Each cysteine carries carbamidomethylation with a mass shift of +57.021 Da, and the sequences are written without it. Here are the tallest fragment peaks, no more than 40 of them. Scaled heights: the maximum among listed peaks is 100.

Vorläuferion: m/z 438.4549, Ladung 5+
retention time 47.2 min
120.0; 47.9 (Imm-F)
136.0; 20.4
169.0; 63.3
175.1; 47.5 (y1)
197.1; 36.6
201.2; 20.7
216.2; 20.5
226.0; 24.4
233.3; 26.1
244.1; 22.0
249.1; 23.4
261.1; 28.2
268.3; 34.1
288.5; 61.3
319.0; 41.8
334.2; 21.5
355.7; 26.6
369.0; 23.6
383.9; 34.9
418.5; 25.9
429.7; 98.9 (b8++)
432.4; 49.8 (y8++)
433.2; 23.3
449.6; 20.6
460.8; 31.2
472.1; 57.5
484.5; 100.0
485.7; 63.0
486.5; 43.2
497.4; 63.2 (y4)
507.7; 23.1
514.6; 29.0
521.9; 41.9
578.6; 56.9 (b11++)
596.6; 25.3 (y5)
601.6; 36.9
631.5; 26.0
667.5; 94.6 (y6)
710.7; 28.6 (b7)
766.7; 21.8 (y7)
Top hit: TGKRPAVFLANLGPVAVHNAR, 99%
Modifications: none
Precursor mass error: -0.4 ppm
Share of listed intensity explained: 34%
Cleavages seen: 9 of 20
Precursor neutral mass: 2187.238 Da
Residues the ladder does not order: T1-V7, L9-N11, L12-G13, H18-A20

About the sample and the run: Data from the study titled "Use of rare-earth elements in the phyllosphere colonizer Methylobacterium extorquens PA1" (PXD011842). The sample originates from Methylorubrum extorquens PA1. Sample details: strain: PA1; material: bacterial cells. Digestion of the proteins employed trypsin. Spectra were acquired by HCD fragmentation; the instrument was Orbitrap Fusion. Expect fragment mass errors of up to 0.5 m/z.